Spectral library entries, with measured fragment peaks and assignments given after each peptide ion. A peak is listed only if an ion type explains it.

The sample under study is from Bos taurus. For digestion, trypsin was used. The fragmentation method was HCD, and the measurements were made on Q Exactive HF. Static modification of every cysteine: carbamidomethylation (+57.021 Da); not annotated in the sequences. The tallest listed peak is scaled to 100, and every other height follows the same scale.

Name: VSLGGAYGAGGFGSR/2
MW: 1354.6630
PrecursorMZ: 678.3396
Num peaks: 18
136.076 10 immonium Y
159.112 12 a2
169.097 11 b2-H2O
173.128 19 int(SL-CO)
175.119 26 y1
187.108 22 b2
201.124 11 int(SL)
228.135 14 int(LGG)
282.180 10 b3-H2O
299.171 9 int(LGGA)
580.283 32 y6
708.339 89 y8
871.403 77 y9
942.437 21 y10
999.453 35 y11
1056.484 100 y12
1169.575 16 y13
1256.607 9 y14
Match confidence: 99%

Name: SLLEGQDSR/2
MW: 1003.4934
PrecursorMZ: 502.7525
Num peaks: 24
158.093 1 y1-NH3
173.128 100 a2
175.119 5 y1
186.087 1 int(GQ)
201.123 44 b2
215.139 12 int(LE-CO)
243.134 9 int(LE)
244.140 2 y2-H2O
245.127 2 y2-NH3
262.151 38 y2
296.197 2 b3-H2O
301.115 1 int(GQD)
314.206 6 b3
360.150 2 y3-NH3
377.176 4 y3
402.698 2 y7++
488.214 1 y4-NH3
505.236 3 y4
545.233 3 y5-NH3
562.256 56 y5
673.288 10 y6-H2O
674.276 4 y6-NH3
691.298 65 y6
804.382 66 y7
Match confidence: 99%

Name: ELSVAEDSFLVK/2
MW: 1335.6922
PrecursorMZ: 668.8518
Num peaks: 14
120.080 16 immonium F
129.102 28 y1-H2O
147.113 26 y1
215.139 100 a2
225.125 21 b2-H2O
243.135 25 b2
246.182 15 y2
312.155 29 b3-H2O
359.263 13 y3
708.392 19 y6
837.437 28 y7
908.471 63 y8
1007.533 25 y9
1094.564 38 y10
Match confidence: 99%

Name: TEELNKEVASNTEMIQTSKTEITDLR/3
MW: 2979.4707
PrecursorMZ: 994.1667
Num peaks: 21
175.119 17 y1
203.104 12 a2
231.097 27 b2
288.203 100 y2
360.140 31 b3
844.402 21 b7
847.445 26 y7
943.472 18 b8
975.543 21 y8
983.994 12 y17++
988.504 19 p-NH3+++
1019.504 16 y18++
1062.580 21 y9
1069.061 10 y19++
1133.574 17 y20++
1134.067 30 y20++ iso1
1163.626 29 y10
1197.615 11 y21++
1291.682 32 y11
1347.160 12 b24++
1404.772 12 y12
Match confidence: 99%